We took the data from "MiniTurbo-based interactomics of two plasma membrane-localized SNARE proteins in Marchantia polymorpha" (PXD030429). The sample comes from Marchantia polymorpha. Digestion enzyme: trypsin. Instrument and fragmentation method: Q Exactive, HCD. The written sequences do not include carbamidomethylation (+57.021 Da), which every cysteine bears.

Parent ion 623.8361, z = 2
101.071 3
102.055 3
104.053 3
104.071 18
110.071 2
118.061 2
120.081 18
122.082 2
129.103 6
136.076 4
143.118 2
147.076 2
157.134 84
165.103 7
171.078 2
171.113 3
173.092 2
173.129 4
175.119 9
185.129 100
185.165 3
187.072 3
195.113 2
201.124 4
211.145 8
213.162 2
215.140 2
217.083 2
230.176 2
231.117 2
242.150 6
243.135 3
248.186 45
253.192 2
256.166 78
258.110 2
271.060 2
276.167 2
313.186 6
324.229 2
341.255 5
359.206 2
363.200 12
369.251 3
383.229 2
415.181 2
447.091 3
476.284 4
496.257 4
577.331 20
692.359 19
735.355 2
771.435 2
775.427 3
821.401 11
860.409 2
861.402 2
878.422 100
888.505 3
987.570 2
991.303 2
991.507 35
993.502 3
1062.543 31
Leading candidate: ALALGEDTISTR
How sure: 0.99
Competing matches: nothing close
Modifications: none; Elemental formula: C52H91N15O20; Theoretical neutral mass: 1245.6565 Da; Precursor error: +0.9 ppm; Explained intensity: 76%; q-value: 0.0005; Taxon: Marchantia polymorpha; Precursor neutral mass: 1245.658 Da; Order not fixed by the main ion series: A1-L2
Ion assignments: y1 175.119, y2 276.167, y3 363.200, y4 476.284, y5 577.331, y6 692.359, y7 821.401, y8 878.422, y9 991.507, y9^2 496.257, y10 1062.543, b2 185.129, b3 256.166, b4 369.251, y8-H2O 860.409, y8-NH3 861.402, a2 157.134, a4 341.255, internal LG-CO 143.118, internal LG 171.113, internal IS-CO 173.129, internal GE 187.072, internal IS 201.124, internal TI 215.140, internal DT 217.083, internal ALG 242.150, internal LGED 415.181, Imm-E 102.055